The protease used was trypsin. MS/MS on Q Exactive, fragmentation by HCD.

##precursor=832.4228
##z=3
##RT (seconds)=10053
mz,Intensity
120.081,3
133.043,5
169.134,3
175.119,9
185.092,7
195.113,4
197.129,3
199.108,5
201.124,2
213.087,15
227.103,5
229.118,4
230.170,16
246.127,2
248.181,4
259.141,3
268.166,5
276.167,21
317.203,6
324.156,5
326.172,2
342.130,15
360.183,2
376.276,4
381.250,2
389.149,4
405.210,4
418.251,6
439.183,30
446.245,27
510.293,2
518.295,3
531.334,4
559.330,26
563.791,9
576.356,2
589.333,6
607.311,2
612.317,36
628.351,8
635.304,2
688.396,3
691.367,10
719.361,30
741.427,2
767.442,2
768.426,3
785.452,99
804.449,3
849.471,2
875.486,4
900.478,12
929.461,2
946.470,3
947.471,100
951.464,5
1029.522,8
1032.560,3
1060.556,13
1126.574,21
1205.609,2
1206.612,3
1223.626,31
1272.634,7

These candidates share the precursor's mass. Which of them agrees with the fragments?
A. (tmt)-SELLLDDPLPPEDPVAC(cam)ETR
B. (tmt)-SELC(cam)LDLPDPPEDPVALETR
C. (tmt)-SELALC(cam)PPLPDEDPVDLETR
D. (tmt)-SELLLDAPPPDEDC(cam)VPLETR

Option: B; peptide: (tmt)-SELC(cam)LDLPDPPEDPVALETR. Matching b and y ions: 6 for A, 20 for B, 7 for C and 7 for D.

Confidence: firm, 99%
Ions assigned:
m/z 947.471: b6
m/z 785.452: y7
m/z 612.317: y11++
m/z 1223.626: y11
m/z 719.361: b4
m/z 439.183: int DPPE
m/z 446.245: b2
m/z 559.330: b3
m/z 1126.574: y10
m/z 276.167: y2
m/z 230.170: intact tag
m/z 213.087: int PD
m/z 342.130: int PED
m/z 1060.556: b7
m/z 900.478: y8
m/z 691.367: a4
m/z 563.791: y10++
m/z 175.119: y1
m/z 1029.522: y9
m/z 1272.634: b9
m/z 185.092: int PD-CO
m/z 589.333: y5
m/z 418.251: a2
m/z 317.203: b1
m/z 133.043: imm C(cam)
m/z 227.103: int PE
m/z 268.166: int PVA
m/z 199.108: int PE-CO
m/z 324.156: int PPE
m/z 405.210: y3
m/z 229.118: int LD
m/z 195.113: int PP
m/z 531.334: a3
m/z 389.149: int C(cam)LD
m/z 518.295: y4
m/z 768.426: y7-NH3
m/z 688.396: y6
m/z 1032.560: a7
m/z 169.134: int PV-CO
m/z 259.141: y2-NH3
m/z 197.129: int PV
m/z 1206.612: y11-NH3
m/z 201.124: int LD-CO
m/z 510.293: int PVALE
m/z 635.304: int PPEDPV
m/z 326.172: int DLP
m/z 767.442: y7-H2O
m/z 381.250: int PVAL
m/z 929.461: b6-H2O
m/z 1205.609: y11-H2O